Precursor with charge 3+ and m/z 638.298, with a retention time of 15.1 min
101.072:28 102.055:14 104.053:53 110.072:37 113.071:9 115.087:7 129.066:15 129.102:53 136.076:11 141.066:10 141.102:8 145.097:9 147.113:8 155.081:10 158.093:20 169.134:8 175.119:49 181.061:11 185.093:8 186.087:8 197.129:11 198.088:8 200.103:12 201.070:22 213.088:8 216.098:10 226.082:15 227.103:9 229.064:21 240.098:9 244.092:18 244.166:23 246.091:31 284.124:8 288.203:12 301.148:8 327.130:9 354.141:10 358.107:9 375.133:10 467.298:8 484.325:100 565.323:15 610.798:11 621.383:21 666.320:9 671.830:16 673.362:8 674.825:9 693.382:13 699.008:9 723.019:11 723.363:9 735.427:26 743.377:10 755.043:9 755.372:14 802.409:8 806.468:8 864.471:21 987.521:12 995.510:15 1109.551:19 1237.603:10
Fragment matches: [(101.072, "imm Q"), (102.055, "imm E"), (104.053, "imm M"), (110.072, "imm H"), (158.093, "y1-17"), (169.134, "internal PV-28"), (175.119, "y1"), (197.129, "internal PV"), (200.103, "internal AQ"), (216.098, "internal NE-28"), (226.082, "internal NE-18"), (229.064, "b2-17"), (244.092, "internal NE"), (246.091, "b2"), (288.203, "y2"), (301.148, "internal TAQ"), (358.107, "b3-17"), (375.133, "b3"), (467.298, "y4-17"), (484.325, "y4"), (610.798, "y10-17^2"), (621.383, "y5"), (674.825, "y11-17^2"), (735.427, "y6"), (864.471, "y7"), (995.510, "y8"), (1109.551, "y9"), (1237.603, "y10")]
Proposed sequence: MNETAQQNMENHPVIR at M+1
Assignment confidence: high
PTMs: none
Monoisotopic mass: 1910.8727 Da
Explained intensity: 59%
Cleavages seen: 11 of 15
Measured neutral mass: 1911.872 Da (M+1 peak)

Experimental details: Organism of origin: Homo sapiens. Proteome profiling of primary human endothelial cells and fibroblasts stimulated with interleukin 1-beta, fractionated into secreted, cytoplasmic and nuclear proteins, to define cell type-specific inflammatory signatures. This dataset holds only the nuclear protein fraction of untreated (control) human umbilical vein endothelial cells. Sample conditions: strain: primary human umbilical vein endothelial cells (HUVEC); material: cells; extract: nuclear protein fraction; treatment: untreated control; method: Q Exactive, data-dependent label-free. Fragmentation used: HCD.